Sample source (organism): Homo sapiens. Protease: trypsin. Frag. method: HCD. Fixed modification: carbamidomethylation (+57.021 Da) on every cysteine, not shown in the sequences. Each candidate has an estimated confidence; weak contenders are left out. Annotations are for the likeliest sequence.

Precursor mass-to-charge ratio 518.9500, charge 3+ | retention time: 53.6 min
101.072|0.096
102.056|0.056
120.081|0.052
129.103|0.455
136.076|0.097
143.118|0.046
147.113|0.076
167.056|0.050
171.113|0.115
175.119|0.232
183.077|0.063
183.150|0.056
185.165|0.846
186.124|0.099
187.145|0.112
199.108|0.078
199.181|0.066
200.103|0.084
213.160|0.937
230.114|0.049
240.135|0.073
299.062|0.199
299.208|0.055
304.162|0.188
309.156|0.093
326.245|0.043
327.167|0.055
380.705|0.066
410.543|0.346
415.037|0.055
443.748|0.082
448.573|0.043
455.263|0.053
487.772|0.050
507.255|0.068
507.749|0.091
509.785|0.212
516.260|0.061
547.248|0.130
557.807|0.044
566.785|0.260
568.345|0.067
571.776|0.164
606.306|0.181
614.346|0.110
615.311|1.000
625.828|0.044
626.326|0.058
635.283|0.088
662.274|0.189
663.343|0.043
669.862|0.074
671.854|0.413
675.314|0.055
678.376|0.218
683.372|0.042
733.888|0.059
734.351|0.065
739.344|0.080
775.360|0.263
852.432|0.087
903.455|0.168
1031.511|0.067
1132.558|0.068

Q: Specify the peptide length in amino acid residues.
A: Peptide length = 13 residues.

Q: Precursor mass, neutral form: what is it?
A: The expression (m/z − 1.00728) × 3 evaluates to 1553.828 Da.

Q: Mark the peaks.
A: 101.072 = immonium Q, 102.056 = immonium E, 171.113 = int(PT-28), 175.119 = y1, 185.165 = a2, 199.108 = int(PT), 213.160 = b2, 230.114 = int(TQ), 304.162 = y2, 309.156 = int(PTQ-18), 326.245 = b3, 327.167 = int(PTQ), 410.543 = y10^3, 455.263 = int(PTQK), 507.255 = y8-18^2, 507.749 = y8-17^2, 516.260 = y8^2, 547.248 = y4, 566.785 = y9^2, 568.345 = int(PTQKI), 606.306 = y10-18^2, 615.311 = y10^2, 662.274 = y5, 663.343 = y11-17^2, 671.854 = y11^2, 683.372 = int(PTQKID), 775.360 = y6, 903.455 = y7, 1031.511 = y8, 1132.558 = y9

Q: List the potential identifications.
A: VLLPTQKIDNEER
Certainty: strong, 90%